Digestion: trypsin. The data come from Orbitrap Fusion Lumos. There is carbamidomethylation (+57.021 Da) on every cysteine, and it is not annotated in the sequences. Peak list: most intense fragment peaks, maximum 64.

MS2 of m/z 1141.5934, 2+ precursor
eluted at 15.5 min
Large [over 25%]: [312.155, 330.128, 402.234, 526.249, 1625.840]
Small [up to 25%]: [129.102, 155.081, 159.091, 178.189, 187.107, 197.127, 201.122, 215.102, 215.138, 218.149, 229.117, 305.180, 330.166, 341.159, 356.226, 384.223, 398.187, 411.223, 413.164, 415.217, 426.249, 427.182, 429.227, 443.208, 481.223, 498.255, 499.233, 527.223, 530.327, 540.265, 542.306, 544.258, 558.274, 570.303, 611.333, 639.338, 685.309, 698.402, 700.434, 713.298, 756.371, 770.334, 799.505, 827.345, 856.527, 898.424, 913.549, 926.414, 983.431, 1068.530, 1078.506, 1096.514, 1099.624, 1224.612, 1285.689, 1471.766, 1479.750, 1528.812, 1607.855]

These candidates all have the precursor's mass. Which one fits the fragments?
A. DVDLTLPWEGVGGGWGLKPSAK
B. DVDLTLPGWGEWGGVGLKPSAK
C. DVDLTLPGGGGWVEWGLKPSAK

Chosen: B (DVDLTLPGWGEWGGVGLKPSAK). The b and y ion matches total 12 for A, 18 for B and 13 for C.

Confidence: 0.99
Fragment assignments:
129.102,y1-H2O
155.081,internal PG
159.091,immonium W
187.107,a2
197.127,internal LT-H2O
201.122,y2-NH3
215.102,b2
215.138,internal LT
218.149,y2
229.117,internal DL
305.180,y3
312.155,internal DLT-H2O
330.128,b3
330.166,internal DLT
341.159,internal PGW
384.223,y4-H2O
402.234,y4
415.217,a4
443.208,b4
526.249,b5-H2O
527.223,internal PGWGE
530.327,y5
544.258,b5
639.338,b6-H2O
700.434,y7
713.298,internal PGWGEW
756.371,y15-NH3++
799.505,y8
856.527,y9
913.549,y10
1068.530,b21++
1099.624,y11
1285.689,y13
1471.766,y14
1528.812,y15
1607.855,y16-H2O
1625.840,y16